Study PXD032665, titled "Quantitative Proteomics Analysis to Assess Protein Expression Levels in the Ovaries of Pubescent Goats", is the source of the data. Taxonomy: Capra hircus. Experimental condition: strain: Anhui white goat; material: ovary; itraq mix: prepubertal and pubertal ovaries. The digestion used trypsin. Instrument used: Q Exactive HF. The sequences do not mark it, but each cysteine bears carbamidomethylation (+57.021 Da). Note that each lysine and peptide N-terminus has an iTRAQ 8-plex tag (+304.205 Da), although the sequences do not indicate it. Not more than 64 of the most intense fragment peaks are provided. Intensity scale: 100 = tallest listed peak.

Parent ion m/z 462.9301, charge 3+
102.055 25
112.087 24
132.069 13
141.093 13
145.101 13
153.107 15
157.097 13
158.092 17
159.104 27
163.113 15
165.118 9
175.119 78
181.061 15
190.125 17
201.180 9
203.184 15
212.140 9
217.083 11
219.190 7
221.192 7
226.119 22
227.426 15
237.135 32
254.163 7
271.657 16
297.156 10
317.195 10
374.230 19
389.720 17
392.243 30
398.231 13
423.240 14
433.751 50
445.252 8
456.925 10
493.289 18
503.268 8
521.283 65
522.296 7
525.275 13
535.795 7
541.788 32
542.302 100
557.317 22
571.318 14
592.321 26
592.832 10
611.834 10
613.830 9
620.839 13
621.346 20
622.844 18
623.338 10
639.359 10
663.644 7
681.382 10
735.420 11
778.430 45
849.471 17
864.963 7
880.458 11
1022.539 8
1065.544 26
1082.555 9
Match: SEAPRPQAAR
Probability: 0.99
Calculated mass: 1385.7682 Da
Share of listed intensity explained: 58%
Backbone bonds with an ion: 8 of 9
Neutral mass: 1385.768 Da
Peak identities: y5+ at 542.302, y1+ at 175.119, b2+ at 521.283, y8++ at 433.751, y7-NH3+ at 778.430, b1+ at 392.243, b3+ at 592.321, E immonium at 102.055, R-NH3 immonium at 112.087, internal PQ at 226.119, internal PRPQAA at 621.346, a2+ at 493.289, y7-NH3++ at 389.720, y1-NH3+ at 158.092, y8-NH3+ at 849.471, y5++ at 271.657, b8++ at 571.318, b5++ at 423.240, y7++ at 398.231, y5-NH3+ at 525.275, parent-H2O+++ at 456.925, internal PQA at 297.156, y3+ at 317.195, y6-NH3+ at 681.382, b2-H2O+ at 503.268, y4+ at 445.252, b7++ at 535.795